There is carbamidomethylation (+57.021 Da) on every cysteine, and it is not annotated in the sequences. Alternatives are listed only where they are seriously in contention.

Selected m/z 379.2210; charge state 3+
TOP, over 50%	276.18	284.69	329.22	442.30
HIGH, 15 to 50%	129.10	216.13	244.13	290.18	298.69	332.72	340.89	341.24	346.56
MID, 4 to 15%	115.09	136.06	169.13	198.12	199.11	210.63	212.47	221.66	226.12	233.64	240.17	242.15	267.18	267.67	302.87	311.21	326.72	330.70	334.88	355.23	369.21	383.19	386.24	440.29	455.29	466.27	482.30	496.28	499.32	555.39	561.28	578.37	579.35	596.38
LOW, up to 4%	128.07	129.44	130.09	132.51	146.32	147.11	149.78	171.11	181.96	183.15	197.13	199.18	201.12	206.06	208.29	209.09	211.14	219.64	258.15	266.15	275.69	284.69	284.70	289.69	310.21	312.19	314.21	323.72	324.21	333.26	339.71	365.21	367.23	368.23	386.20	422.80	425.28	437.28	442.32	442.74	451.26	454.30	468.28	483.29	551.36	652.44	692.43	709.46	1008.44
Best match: KKEPLILS(+79.97)K
ID confidence: about even
Also possible: KKEPLIIS(+79.97)K, about even
The I/L forms fit the peaks equally well.
Fragment matches, assuming the first:
| m/z | ion |
|---|---|
| 147.11 | y1 +K |
| 129.10 | b2^2 +KK |
| 386.24 | b3 +E |
| 483.29 | b4 +P |
| 242.15 | b4^2 |
| 596.38 | b5 +L |
| 298.69 | b5^2 |
| 709.46 | b6 +I |
| 355.23 | b6^2 |
| 130.09 | y1-NH3 |
| 216.13 | y2-H3PO4 |
| 329.22 | y3-H3PO4 |
| 442.30 | y4-H3PO4 |
| 221.66 | y4-H3PO4^2 |
| 555.39 | y5-H3PO4 |
| 652.44 | y6-H3PO4 |
| 326.72 | y6-H3PO4^2 |
| 455.29 | y8-H3PO4^2 |
| 240.17 | b2-NH3 |
| 368.23 | b3-H2O |
| 369.21 | b3-NH3 |
| 466.27 | b4-NH3 |
| 233.64 | b4-NH3^2 |
| 578.37 | b5-H2O |
| 579.35 | b5-NH3 |
| 289.69 | b5-H2O^2 |
| 290.18 | b5-NH3^2 |
| 692.43 | b6-NH3 |
| 346.56 | parent-H3PO4^3 |
| 183.15 | internal PL-CO |
| 211.14 | internal PL |
| 258.15 | internal KE |
| 468.28 | internal KEPL |

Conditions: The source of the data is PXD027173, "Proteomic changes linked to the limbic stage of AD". The sample derives from Homo sapiens. Conditions of this sample: material: brain tissue, entorhinal cortex; clinical group: Alzheimer's disease (Braak stage III-IV); extract: Fe(III)-IMAC phosphopeptide enrichment. The peptides result from digestion with trypsin. Run on Q Exactive HF, fragmented with HCD.